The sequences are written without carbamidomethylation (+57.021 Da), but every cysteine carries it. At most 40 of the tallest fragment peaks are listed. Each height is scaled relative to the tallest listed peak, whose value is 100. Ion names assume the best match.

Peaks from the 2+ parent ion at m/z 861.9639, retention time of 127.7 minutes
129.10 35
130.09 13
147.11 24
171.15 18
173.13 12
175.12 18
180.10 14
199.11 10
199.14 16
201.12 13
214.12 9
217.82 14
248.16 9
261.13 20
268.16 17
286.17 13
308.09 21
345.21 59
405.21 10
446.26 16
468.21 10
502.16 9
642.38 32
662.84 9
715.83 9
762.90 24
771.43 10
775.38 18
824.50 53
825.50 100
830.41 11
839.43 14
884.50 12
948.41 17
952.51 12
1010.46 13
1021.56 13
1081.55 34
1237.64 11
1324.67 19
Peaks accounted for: 147.11: y1+ +K; 248.16: y2+ +T; 345.21: y3+ +P; 446.26: y4+ +T; 642.38: y6+ +PV; 771.43: y7+ +E; 884.50: y8+ +L; 1021.56: y9+ +H; 1237.64: y11+ +SE; 1324.67: y12+ +S; 662.84: y12++; 762.90: y14++ +SI; 199.14: b2+ +VV; 286.17: b3+ +S; 839.43: b8+; 952.51: b9+ +L; 1081.55: b10+ +E; 129.10: y1-H2O+; 130.09: y1-NH3+; 268.16: b3-H2O+; 171.15: a2+; 173.13: int SI-CO; 199.11: int TP; 201.12: int SI
Proposed sequence: VVSISSEHLEPVTPTK
Estimated confidence: 99%
Modifications: none
Molecular formula: C76H127N19O26
Cleavages seen: 12 of 15
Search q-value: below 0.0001
Source protein: Transcription elongation factor SPT5 (supt5h, Q9DDT5)
Position in protein: 1020-1035
Order not shown by the fragments: S6-E7, P11-V12

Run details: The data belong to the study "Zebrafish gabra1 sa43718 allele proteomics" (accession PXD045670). Biological source: Danio rerio. Proteomics of whole brain homogenates from zebrafish larvae carrying the gabra1 sa43718 nonsense allele compared with wildtype siblings. Pools of nine brains per genotype with two biological replicates were analysed to find proteins with abnormal expression after loss of gabra1 function. Sample conditions: material: whole brain homogenate. Protease used: trypsin. Recorded on Q Exactive.